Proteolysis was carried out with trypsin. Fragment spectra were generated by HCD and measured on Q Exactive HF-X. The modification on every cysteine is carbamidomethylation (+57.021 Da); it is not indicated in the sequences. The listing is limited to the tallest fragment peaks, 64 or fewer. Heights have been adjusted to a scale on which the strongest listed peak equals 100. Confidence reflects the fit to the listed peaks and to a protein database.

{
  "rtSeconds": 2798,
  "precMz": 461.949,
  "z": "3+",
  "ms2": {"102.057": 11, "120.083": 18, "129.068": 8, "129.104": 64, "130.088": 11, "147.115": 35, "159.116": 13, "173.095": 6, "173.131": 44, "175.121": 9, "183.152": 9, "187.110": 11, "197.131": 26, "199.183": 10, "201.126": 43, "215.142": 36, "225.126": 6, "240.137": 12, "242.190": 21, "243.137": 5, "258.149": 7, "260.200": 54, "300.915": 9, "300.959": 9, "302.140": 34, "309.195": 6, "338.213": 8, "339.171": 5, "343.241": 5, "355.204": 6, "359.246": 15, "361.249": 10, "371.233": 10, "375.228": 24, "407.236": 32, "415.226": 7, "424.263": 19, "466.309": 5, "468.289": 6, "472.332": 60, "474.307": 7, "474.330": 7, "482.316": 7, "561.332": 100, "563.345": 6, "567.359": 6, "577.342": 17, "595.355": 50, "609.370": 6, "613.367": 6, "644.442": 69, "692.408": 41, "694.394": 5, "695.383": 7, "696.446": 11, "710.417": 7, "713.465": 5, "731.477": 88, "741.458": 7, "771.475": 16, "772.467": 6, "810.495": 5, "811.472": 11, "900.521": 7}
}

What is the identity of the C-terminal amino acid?
Lysine [K].

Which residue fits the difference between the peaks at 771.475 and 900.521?
That is a gap of 129.046, so it matches glutamate (E) (residue mass 129.043).

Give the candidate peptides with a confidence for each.
EILKEPISVDLK
Posterior probability: 0.99

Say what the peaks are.
147.115 y1 +K, 260.200 y2 +L, 375.228 y3 +D, 561.332 y5 +SV, 771.475 y7 +PI, 900.521 y8 +E, 243.137 b2 +EI, 613.367 b5 +LKE, 710.417 b6 +P, 129.104 y1-H2O, 130.088 y1-NH3, 242.190 y2-H2O, 225.126 b2-H2O, 338.213 b3-H2O, 466.309 b4-H2O, 595.355 b5-H2O, 692.408 b6-H2O, 102.057 a1, 215.142 a2, 302.140 SVD internal, 355.204 KEP internal, 371.233 LKE internal, 415.226 ISVD internal, 468.289 LKEP internal

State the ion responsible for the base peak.
The peak at m/z 561.332 is the ion y5, which here means the last 5 residues (SVDLK), charge 1+.

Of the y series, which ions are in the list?
y1, y2, y3, y5, y7 and y8.

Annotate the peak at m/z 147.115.
The peak at m/z 147.115 is y1: the last residue (K), charge 1+.

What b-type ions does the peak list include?
b2, b5 and b6.